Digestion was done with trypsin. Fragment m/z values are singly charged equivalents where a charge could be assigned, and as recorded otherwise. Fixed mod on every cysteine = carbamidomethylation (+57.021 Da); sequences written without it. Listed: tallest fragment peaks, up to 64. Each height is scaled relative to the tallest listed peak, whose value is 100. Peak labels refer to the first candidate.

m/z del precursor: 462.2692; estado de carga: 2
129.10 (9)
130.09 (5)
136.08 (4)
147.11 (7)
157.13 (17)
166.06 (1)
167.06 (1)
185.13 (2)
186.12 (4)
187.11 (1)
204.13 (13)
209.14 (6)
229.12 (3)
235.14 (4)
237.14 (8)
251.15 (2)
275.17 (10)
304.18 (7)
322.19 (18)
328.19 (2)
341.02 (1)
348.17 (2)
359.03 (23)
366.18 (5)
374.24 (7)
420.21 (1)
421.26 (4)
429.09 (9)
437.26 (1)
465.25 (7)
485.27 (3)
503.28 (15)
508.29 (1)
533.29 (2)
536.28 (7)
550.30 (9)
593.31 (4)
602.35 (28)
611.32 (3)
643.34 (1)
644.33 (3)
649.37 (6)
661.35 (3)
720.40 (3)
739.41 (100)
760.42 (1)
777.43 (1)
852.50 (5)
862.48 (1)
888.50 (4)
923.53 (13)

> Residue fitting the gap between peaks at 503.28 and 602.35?
The separation is 99.07, consistent with valine (V) at residue mass 99.07.

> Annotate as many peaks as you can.
147.11 y1
204.13 y2
275.17 y3
374.24 y4
503.28 y5
602.35 y6
739.41 y7
852.50 y8
185.13 b2
322.19 b3
421.26 b4
550.30 b5
649.37 b6
720.40 b7
777.43 b8
129.10 y1-H2O
130.09 y1-NH3
186.12 y2-H2O
187.11 y2-NH3
485.27 y5-H2O
304.18 b3-H2O
157.13 a2
923.53 parent
209.14 internal HV-CO
229.12 internal VE
237.14 internal HV
251.15 internal IH
328.19 internal VEV
348.17 internal HVE-H2O
366.18 internal HVE
465.25 internal HVEV

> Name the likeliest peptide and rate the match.
1) AIHVEVAGK - 99%